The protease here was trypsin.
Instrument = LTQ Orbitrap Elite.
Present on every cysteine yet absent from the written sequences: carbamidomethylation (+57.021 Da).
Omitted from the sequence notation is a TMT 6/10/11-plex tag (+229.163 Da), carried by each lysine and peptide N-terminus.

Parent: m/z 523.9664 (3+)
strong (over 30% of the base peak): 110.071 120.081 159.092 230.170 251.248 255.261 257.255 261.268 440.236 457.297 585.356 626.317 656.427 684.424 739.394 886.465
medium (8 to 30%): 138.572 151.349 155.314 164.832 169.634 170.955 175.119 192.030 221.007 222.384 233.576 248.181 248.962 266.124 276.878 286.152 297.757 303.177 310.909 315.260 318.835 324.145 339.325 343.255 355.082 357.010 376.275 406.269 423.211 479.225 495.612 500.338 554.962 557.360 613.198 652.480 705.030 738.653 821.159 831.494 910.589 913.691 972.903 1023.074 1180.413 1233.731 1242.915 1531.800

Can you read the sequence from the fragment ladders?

The neutral mass is 1568.877 Da for the 3+ precursor at m/z 523.9664.

The y ions, taken from the C-terminus, build up from water plus a proton (19.018):
y1 175.119: +156.101 = R
y2 303.177: +128.058 = Q
y3 440.236: +137.059 = H
y4 626.317: +186.081 = W
y5 739.394: +113.077 = L/I
y6 886.465: +147.071 = F
Between the last y ion and the whole peptide (MH+): 683.42 = an unread stretch

b ladder, starting at 1.007 for a proton, read from the N-terminus:
b1 343.255: +342.248 = L/I with the terminal +229.16
b2 457.297: +114.042 = N
b(n) 585.356: +128.059 = a gap, perhaps Q, or A + G
b(n) 684.424: +99.068 = V
b(n) 831.494: +147.070 = F

That gives LN<gap 128.059>VFLWHQR; these steps do not settle the rest. Mass does not tell L from I, so L stands for either.

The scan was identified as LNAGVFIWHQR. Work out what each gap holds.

Gap 128.059 -> AG (128.059)
Its calculated mass is 1568.878 Da, and the precursor gives 1568.877.

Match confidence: 0.99
Marked peaks: [(110.071, "immonium H"), (120.081, "immonium F"), (159.092, "immonium W"), (175.119, "y1"), (230.170, "cleaved tag"), (266.124, "int HQ"), (286.152, "y2-17"), (303.177, "y2"), (315.260, "a1"), (324.145, "int WH"), (343.255, "b1"), (423.211, "y3-17"), (440.236, "y3"), (457.297, "b2"), (500.338, "a3"), (557.360, "a4"), (585.356, "b4"), (626.317, "y4"), (656.427, "a5"), (684.424, "b5"), (739.394, "y5"), (831.494, "b6"), (886.465, "y6")]